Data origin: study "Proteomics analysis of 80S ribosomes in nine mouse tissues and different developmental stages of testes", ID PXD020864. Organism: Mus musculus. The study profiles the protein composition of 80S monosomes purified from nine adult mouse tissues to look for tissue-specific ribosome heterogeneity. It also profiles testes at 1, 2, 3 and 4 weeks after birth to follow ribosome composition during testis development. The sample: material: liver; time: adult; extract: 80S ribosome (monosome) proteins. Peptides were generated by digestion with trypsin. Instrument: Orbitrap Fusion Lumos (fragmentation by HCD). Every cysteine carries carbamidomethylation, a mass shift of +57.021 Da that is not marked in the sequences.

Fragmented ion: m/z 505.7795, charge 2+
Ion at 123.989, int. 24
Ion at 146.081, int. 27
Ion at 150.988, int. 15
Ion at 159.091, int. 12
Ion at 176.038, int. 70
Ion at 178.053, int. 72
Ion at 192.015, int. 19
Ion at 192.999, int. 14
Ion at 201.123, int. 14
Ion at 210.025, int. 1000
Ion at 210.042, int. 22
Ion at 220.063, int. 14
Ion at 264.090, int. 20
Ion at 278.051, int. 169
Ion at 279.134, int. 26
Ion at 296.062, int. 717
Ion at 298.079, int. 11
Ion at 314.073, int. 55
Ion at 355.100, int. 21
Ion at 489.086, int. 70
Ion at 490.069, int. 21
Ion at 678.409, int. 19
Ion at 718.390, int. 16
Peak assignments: 201.123 a2
Ranked matches:
1) EVSTYIKK(carb) (doubtful)
2) EVSTYIK(carb)K (doubtful)
Positional isomers that this scan does not fully resolve.
Neutral mass: 1009.544 Da